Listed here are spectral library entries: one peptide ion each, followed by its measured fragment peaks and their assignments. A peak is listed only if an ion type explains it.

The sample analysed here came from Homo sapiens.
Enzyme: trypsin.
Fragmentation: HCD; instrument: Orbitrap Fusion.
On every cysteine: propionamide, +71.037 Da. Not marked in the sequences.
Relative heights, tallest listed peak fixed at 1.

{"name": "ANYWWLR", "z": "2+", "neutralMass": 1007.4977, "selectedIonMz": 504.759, "msms": [[86.097,0.63,"L/I immonium"],[87.056,0.18,"N immonium"],[136.076,0.74,"Y immonium"],[158.093,0.17,"a2"],[159.092,0.41,"W immonium"],[169.062,0.41,"b2-NH3"],[175.119,1.00,"y1"],[186.088,0.81,"b2"],[271.177,0.11,"y2-NH3"],[288.204,0.36,"y2"],[322.156,0.11,"internal YW-CO"],[350.151,0.11,"internal YW"],[474.284,0.79,"y3"],[660.363,0.54,"y4"],[823.430,0.31,"y5"]]}
P(correct): 99%

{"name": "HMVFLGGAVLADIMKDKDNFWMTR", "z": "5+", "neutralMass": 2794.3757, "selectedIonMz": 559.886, "msms": [[213.161,0.10,"internal VL"],[228.135,0.19,"internal LGG"],[260.144,0.10,"internal MK"],[269.108,0.40,"b2"],[276.167,0.11,"y2"],[285.158,0.14,"internal GGAV"],[300.157,0.25,"internal LAD"],[343.178,0.09,"b6^2+"],[350.166,0.44,"b3-H2O"],[368.175,0.41,"b3"],[407.209,0.27,"y3"],[487.250,0.10,"a4"],[515.246,1.00,"b4"],[590.953,0.20,"y14^3+"],[593.287,0.32,"y4"],[628.338,0.20,"b5"],[628.643,0.15,"y15^3+"],[670.828,0.11,"y10^2+"],[671.325,0.15,"y10^2+ isotope"],[736.346,0.17,"y11^2+"],[740.359,0.12,"y5"],[742.369,0.20,"b7"],[792.900,0.12,"y12^2+"],[813.410,0.13,"b8"],[850.401,0.27,"y13^2+"],[854.391,0.14,"y6"],[885.925,0.42,"y14^2+"],[942.458,0.33,"y15^2+"],[969.427,0.16,"y7"],[1097.525,0.11,"y8"],[1212.546,0.25,"y9"],[1340.644,0.11,"y10"]]}
P(correct): 99%